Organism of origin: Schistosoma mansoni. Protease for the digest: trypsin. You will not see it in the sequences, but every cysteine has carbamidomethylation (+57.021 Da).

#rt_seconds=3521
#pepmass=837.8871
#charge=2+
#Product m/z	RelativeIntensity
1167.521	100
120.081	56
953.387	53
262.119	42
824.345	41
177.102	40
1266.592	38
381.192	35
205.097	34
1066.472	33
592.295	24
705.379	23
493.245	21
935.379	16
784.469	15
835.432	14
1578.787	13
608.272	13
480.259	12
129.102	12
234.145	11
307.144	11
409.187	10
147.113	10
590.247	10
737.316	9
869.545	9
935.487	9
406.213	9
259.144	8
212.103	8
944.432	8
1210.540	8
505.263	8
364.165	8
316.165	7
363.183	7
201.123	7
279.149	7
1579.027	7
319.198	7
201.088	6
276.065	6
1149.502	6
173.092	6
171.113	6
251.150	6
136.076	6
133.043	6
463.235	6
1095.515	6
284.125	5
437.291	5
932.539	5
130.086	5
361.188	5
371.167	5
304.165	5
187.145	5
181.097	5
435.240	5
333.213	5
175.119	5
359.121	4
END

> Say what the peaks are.
- 147.11: y1 +K
- 234.15: y2 +S
- 333.21: y3 +V
- 493.25: y4 +C
- 608.27: y5 +D
- 737.32: y6 +E
- 824.35: y7 +S
- 953.39: y8 +E
- 1066.47: y9 +L
- 1167.52: y10 +T
- 1266.59: y11 +V
- 205.10: b2 +GF
- 262.12: b3 +G
- 409.19: b4 +F
- 129.10: y1-H2O
- 130.09: y1-NH3
- 935.38: y8-H2O
- 1149.50: y10-H2O
- 177.10: a2
- 381.19: a4
- 201.12: internal VT
- 276.07: internal DC
- 304.17: internal GFV
- 120.08: Imm-F
- 133.04: Imm-C(cam)

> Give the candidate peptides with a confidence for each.
GFGFVTLESEDCVSK
Estimated confidence: 99%
Alternatives: -

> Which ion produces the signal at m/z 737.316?
m/z 737.316, ion y6, the last 6 residues (EDCVSK), charge 1+.

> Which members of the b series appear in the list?
b2, b3 and b4.

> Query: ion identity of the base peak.
m/z 1167.521 corresponds to y10, i.e. the last 10 residues (TLESEDCVSK), charge 1+.

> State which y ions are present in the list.
y1, y2, y3, y4, y5, y6, y7, y8, y9, y10 and y11.